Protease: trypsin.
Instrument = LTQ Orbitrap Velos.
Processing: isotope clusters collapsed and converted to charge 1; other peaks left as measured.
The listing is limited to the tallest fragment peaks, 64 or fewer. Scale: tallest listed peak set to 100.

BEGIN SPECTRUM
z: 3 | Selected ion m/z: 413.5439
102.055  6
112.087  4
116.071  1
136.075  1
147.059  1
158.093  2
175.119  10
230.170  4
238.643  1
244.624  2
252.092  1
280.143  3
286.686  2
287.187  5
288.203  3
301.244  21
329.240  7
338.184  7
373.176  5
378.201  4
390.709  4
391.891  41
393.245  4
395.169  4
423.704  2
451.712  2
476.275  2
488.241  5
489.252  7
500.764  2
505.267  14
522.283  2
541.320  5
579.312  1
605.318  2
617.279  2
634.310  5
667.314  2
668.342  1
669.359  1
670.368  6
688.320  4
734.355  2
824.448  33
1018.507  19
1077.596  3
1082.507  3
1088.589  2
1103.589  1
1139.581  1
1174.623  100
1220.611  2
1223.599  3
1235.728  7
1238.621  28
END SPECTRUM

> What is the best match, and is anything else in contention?
(tmt)-VM(ox)EEC(pam)RR [very high, 99%]

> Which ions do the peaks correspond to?
102.055: immonium E, 112.087: immonium R-NH3, 158.093: y1-NH3, 175.119: y1, 230.170: cleaved tag, 244.624: y3-NH3++, 301.244: a1, 329.240: b1, 373.176: y5-H2O++, 476.275: b2, 488.241: y3-NH3, 505.267: y3, 541.320: b3-CH4SO, 605.318: b3, 617.279: y4-NH3, 634.310: y4, 734.355: b4, 1238.621: parent